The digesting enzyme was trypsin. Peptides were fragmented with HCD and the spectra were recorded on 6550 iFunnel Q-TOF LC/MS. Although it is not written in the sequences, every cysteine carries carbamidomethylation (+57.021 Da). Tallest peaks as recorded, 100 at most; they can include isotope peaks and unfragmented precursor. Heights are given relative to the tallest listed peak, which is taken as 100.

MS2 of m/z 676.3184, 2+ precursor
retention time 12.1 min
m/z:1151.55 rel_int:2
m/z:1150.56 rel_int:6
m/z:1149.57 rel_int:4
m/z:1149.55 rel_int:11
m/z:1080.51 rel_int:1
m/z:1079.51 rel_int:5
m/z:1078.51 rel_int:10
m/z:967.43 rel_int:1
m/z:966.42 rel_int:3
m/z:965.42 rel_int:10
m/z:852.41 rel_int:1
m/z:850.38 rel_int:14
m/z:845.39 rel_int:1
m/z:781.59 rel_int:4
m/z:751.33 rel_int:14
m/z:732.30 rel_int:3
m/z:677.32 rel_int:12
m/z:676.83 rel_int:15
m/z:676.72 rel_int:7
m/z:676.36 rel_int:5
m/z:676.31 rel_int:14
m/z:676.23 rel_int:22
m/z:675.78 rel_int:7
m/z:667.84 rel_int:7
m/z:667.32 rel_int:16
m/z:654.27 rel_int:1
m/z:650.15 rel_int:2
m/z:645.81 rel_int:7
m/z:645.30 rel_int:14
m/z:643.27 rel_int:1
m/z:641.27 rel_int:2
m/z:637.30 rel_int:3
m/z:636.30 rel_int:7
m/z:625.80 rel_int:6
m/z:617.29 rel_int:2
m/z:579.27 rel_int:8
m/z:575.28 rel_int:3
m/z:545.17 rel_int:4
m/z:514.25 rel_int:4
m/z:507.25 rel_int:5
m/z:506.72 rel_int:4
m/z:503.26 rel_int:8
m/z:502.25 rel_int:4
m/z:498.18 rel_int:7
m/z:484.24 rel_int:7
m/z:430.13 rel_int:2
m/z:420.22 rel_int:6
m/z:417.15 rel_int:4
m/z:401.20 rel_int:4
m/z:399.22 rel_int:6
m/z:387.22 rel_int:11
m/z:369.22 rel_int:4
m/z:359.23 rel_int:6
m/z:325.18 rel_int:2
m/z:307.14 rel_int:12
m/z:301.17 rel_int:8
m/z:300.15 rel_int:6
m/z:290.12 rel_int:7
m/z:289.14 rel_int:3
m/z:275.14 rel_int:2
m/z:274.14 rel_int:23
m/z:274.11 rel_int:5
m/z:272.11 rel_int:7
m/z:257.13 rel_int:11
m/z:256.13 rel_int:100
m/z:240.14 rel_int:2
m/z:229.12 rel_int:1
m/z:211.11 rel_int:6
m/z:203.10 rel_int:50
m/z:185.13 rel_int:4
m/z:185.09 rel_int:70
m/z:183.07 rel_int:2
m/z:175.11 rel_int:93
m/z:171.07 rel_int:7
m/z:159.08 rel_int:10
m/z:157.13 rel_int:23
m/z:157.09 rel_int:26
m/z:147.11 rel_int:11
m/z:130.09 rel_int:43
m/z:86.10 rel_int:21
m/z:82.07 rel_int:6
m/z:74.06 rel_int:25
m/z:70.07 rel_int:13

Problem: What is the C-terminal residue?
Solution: Residue: lysine (K).

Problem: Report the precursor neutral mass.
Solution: 1350.622 Da, found by subtracting 1.00728 from the m/z and multiplying the difference by 2.

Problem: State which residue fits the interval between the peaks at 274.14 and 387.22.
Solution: The peaks are 113.08 apart, matching leucine or isoleucine (L/I) with residue mass 113.08.

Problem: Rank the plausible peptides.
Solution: {"TTALDVDESICK": "99%"}

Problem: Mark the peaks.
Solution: b3-H2O at 256.13, a2 at 175.11, b2-H2O at 185.09, b2 at 203.10, y1-NH3 at 130.09, a1 at 74.06, b3 at 274.14, Imm-L/I at 86.10, parent-H2O++ at 667.32, y6 at 751.33, y2 at 307.14, y1 at 147.11, b4 at 387.22, y10 at 1149.55, y8 at 965.42, y9 at 1078.51, y5 at 636.30, b5-H2O at 484.24, y2-NH3 at 290.12, a4 at 359.23, y3 at 420.22, y11++ at 625.80, y4 at 507.25, y9 isotope at 1079.51, b5 at 502.25, b4-H2O at 369.22, y8 isotope at 966.42, y10++ at 575.28, y5 isotope at 637.30, b3 isotope at 275.14, y11-NH3++ at 617.29, y8 2nd isotope at 967.43, y9 2nd isotope at 1080.51, b8 at 845.39

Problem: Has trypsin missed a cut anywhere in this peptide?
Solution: Count: 0.

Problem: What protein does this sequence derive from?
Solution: Small ribosomal subunit protein uS15 N-terminal domain-containing protein (BOLC4T22250H, A0A3P6CAY6), residues 28 to 39.